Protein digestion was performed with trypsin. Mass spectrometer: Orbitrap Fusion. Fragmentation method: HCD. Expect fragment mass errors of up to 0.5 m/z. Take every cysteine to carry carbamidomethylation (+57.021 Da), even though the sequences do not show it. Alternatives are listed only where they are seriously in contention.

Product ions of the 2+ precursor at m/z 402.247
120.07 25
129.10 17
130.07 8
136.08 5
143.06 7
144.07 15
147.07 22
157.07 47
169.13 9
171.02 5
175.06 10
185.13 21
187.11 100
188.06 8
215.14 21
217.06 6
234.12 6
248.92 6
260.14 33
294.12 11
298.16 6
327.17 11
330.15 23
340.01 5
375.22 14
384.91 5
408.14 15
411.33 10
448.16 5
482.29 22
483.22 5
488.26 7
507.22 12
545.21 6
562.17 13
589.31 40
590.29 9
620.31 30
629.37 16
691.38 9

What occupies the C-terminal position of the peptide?
K, lysine.

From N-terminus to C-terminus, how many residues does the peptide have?
7 amino acid residues.

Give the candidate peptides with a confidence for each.
TLTLDLK (prob. 98%)

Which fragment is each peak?
187.11 is a2, 589.31 is y5, 260.14 is y2, 147.07 is y1, 215.14 is b2, 129.10 is y1-H2O, 629.37 is a6, 375.22 is y3, 590.29 is y5 isotope, 488.26 is y4, 298.16 is b3-H2O

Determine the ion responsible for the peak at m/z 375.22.
The ion y3 accounts for m/z 375.22: the last 3 residues (DLK), charge 1+.

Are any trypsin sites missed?
No, none.

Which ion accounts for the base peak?
That peak, m/z 187.11, is a2: the first 2 residues (TL), charge 1+, minus CO.

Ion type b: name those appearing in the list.
b2.